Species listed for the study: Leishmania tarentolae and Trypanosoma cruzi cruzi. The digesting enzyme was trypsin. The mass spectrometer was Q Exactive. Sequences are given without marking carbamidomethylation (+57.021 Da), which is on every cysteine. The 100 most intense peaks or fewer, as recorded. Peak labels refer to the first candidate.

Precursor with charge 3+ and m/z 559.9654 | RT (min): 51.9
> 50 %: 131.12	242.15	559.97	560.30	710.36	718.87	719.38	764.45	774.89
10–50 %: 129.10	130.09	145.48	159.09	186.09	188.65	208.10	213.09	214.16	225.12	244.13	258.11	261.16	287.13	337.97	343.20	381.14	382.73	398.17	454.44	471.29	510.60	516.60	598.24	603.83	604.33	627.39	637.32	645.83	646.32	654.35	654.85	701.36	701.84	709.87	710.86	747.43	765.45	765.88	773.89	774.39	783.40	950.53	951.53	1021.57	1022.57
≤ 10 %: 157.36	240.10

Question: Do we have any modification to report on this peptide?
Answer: No, none.

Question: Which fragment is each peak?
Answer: 560.30 = p^3+ iso1 | 774.89 = y13-NH3^2+ iso1 | 764.45 = y6 | 719.38 = y12^2+ iso1 | 242.15 = b2 | 718.87 = y12^2+ | 710.36 = y12-NH3^2+ | 559.97 = p^3+ | 627.39 = y5 | 471.29 = y4 | 774.39 = y13-NH3^2+ | 225.12 = b2-NH3 | 950.53 = y7 | 261.16 = y2 | 287.13 = int TGQ | 951.53 = y7 iso1 | 710.86 = y12-NH3^2+ iso1 | 1021.57 = y8 | 765.45 = y6 iso1 | 604.33 = y10^2+ iso1 | 654.35 = y11^2+ | 603.83 = y10^2+ | 709.87 = y12-H2O^2+ | 186.09 = int GQ | 159.09 = imm(W) | 747.43 = y6-NH3 | 382.73 = y6^2+ | 130.09 = y1-NH3 | 258.11 = int QE | 129.10 = y1-H2O | 214.16 = a2 | 343.20 = a3 | 244.13 = y2-NH3 | 240.10 = int QE-H2O

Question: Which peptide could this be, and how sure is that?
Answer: LQETGQAWHRPINK
Probability: 99%